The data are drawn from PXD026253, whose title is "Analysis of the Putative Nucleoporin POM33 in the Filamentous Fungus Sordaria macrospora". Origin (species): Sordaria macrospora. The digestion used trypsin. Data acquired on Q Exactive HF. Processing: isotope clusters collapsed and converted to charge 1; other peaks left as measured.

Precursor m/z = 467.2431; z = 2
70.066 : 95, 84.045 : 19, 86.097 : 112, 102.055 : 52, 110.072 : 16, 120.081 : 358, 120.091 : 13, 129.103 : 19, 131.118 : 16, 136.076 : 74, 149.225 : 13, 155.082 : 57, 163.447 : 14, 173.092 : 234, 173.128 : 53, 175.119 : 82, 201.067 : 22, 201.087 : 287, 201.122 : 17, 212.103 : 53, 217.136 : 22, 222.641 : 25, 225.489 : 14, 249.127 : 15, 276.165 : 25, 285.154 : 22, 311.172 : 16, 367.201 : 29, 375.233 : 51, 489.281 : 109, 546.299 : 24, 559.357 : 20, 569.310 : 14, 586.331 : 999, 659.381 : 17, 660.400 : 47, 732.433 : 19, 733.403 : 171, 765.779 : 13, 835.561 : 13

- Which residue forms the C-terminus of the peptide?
  R, arginine.

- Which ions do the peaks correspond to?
  70.066 → imm(P)
84.045 → imm(E-H2O)
102.055 → imm(E)
120.081 → imm(F)
173.092 → a2
173.128 → internal-VT-CO
175.119 → y1
201.087 → b2
201.122 → internal-VT
212.103 → internal-PN
276.165 → y2
285.154 → y5-NH3 2+
311.172 → internal-PNV
367.201 → y6 2+
375.233 → y3
489.281 → y4
569.310 → y5-NH3
586.331 → y5
733.403 → y6

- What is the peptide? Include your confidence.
  AEFPNVTR
Match probability: 99%

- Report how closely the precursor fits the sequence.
  The m/z calculates to 467.2431, so the error is +0.1 ppm.